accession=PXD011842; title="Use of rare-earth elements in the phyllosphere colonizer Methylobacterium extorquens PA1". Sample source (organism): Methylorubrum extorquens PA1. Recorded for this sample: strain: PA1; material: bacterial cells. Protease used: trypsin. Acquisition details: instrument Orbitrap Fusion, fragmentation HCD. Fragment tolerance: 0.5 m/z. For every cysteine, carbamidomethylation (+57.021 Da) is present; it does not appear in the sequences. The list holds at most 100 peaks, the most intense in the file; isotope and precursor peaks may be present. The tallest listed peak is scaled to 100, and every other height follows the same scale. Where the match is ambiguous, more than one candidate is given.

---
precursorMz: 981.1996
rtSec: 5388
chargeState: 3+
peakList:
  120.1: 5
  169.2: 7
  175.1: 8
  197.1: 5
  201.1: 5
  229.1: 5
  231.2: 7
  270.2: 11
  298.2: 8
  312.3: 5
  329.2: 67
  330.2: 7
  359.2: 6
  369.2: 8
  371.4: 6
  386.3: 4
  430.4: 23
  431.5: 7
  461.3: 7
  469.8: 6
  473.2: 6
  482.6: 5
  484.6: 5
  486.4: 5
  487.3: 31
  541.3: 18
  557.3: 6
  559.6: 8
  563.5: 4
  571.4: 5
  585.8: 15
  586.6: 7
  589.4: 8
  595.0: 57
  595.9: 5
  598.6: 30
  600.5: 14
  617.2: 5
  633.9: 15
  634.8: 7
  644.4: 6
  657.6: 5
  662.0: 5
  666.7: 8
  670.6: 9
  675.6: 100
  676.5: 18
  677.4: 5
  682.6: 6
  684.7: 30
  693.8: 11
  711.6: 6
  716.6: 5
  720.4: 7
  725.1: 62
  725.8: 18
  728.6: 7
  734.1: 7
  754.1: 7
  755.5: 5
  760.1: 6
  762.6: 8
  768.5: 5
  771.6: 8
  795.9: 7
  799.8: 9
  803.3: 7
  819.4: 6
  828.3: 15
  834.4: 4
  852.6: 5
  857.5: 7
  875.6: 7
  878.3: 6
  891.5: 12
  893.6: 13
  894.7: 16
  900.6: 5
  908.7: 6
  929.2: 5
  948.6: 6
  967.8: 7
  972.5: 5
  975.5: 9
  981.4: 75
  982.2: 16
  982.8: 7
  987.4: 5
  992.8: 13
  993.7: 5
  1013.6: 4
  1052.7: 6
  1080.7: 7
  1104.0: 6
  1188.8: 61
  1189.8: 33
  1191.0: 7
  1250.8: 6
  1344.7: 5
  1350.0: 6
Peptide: ILTRPDVSVVDATVMGVPVTYQLGTPGR
Match confidence: 0.99
Chemical formula: C130H217N35O40S
Monoisotopic mass: 2940.5743 Da
Precursor error: +0.9 ppm
Matched intensity: 44%
From protein: UDP-N-acetylmuramoyl-tripeptide--D-alanyl-D-alanine ligase (murF, A0AAX3WEB3)
Protein positions: 267-294
Taxon: Methylorubrum extorquens
Order not shown by the fragments: I1-V10, P18-V19, P26-R28
Peak annotations: 329.2 is y3, 430.4 is y4, 487.3 is y5, 600.5 is y6, 728.6 is y7, 891.5 is y8, 992.8 is y9, 1188.8 is y11, 595.0 is y11++, 1344.7 is y13, 1080.7 is b10, 541.3 is b10++, 598.6 is b11++, 633.9 is b12++, 684.7 is b13++, 734.1 is b14++, 799.8 is b15++, 828.3 is b16++, 312.3 is y3-NH3, 563.5 is b5-H2O, 725.1 is b14-H2O++, 431.5 is y4 isotope, 993.7 is y9 isotope, 1189.8 is y11 isotope